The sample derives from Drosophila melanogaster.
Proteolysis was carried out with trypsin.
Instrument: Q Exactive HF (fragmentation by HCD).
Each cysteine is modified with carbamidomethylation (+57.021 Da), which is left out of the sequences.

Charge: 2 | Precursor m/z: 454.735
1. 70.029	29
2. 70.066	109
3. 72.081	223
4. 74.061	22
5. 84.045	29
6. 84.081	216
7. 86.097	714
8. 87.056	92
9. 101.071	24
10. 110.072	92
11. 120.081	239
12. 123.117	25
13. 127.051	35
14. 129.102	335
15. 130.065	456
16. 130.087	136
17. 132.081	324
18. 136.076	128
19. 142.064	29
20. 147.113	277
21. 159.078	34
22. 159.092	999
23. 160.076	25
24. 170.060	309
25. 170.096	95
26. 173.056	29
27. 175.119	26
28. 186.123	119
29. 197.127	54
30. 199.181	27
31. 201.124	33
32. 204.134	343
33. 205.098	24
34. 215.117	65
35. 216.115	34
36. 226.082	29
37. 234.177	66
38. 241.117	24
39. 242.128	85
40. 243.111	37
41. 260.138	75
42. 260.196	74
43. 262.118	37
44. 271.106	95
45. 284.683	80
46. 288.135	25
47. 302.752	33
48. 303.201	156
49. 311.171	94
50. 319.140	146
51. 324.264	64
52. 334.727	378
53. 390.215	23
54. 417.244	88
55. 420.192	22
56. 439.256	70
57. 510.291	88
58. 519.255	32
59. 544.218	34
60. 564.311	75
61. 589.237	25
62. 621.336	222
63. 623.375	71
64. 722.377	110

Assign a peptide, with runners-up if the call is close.
1) WTGFNVGK (99%)

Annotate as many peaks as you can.
- Imm-V, 72.081
- Imm-T, 74.061
- Imm-K-NH3, 84.081
- Imm-N, 87.056
- Imm-F, 120.081
- y(1)-H2O+, 129.102
- y(1)-NH3+, 130.087
- y(1)+, 147.113
- Imm-W, 159.092
- y(2)-H2O+, 186.123
- y(2)+, 204.134
- a(2)+, 260.138
- b(2)+, 288.135
- y(3)+, 303.201
- y(6)++, 311.171
- GFN internal, 319.140
- y(4)+, 417.244
- y(5)+, 564.311
- b(5)-NH3+, 589.237
- y(6)+, 621.336
- y(7)+, 722.377